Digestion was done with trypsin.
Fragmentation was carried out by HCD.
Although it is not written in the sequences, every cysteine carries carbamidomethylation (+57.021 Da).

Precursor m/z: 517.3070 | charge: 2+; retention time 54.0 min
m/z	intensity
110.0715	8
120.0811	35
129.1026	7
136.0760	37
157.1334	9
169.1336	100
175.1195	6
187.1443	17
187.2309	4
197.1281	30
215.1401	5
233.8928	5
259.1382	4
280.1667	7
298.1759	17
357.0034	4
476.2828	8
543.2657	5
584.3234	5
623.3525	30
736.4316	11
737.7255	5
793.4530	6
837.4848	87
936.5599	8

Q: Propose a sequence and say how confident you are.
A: PVTLFSLTR, very high

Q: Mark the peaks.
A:
- 175.12: y1
- 476.28: y4
- 623.35: y5
- 736.43: y6
- 837.48: y7
- 936.56: y8
- 197.13: b2
- 298.18: b3
- 259.14: y2-NH3
- 280.17: b3-H2O
- 169.13: a2
- 187.14: int(TL-CO)
- 215.14: int(TL)
- 120.08: F immonium

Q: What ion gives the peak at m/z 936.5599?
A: The peak at m/z 936.5599 is assigned to y8, which represents the last 8 residues (VTLFSLTR), charge 1+.

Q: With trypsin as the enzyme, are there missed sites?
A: No, none.